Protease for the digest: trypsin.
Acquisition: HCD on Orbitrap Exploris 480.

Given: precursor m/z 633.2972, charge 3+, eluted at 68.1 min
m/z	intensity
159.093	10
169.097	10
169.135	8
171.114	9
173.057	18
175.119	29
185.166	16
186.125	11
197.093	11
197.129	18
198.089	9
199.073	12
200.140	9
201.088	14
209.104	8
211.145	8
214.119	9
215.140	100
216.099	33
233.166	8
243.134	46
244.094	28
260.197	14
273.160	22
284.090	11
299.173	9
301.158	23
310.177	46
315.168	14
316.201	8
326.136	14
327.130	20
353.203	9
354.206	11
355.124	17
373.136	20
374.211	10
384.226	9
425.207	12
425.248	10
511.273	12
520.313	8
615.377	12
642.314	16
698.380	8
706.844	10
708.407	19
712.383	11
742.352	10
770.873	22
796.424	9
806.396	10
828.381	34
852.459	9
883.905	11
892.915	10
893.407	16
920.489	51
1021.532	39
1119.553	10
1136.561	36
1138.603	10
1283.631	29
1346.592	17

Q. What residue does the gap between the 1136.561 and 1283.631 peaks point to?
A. The gap is 147.070, which matches phenylalanine (F), residue mass 147.068.

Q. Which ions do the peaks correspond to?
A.
| m/z | ion |
|---|---|
| 310.18 | y2 |
| 708.41 | y5 |
| 920.49 | y7 |
| 1021.53 | y8 |
| 511.27 | y8++ |
| 1136.56 | y9 |
| 1283.63 | y10 |
| 642.31 | y10++ |
| 706.84 | y11++ |
| 742.35 | y12++ |
| 770.87 | y13++ |
| 828.38 | y14++ |
| 892.92 | y15++ |
| 243.13 | b2 |
| 1346.59 | b12 |
| 806.40 | y6-NH3 |
| 1119.55 | y9-NH3 |
| 883.91 | y15-H2O++ |
| 215.14 | a2 |
| 173.06 | internal DG |
| 201.09 | internal AE |
| 244.09 | internal DGA |
| 373.14 | internal EDGA |

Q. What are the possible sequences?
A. IEDGAEFDTPDRLEYK (prob. 99%)

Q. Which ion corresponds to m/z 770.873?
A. Assignment for m/z 770.873: y13++, i.e. the last 13 residues (GAEFDTPDRLEYK), charge 2+.

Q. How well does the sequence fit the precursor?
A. Theory gives m/z 633.2987; the error is then -2.3 ppm.

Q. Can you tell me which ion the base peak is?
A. The ion observed at m/z 215.140 is a2. It represents the first 2 residues (IE), charge 1+, minus CO.

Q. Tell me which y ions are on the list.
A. y2, y5, y7, y8, y9, y10, y11, y12, y13, y14 and y15.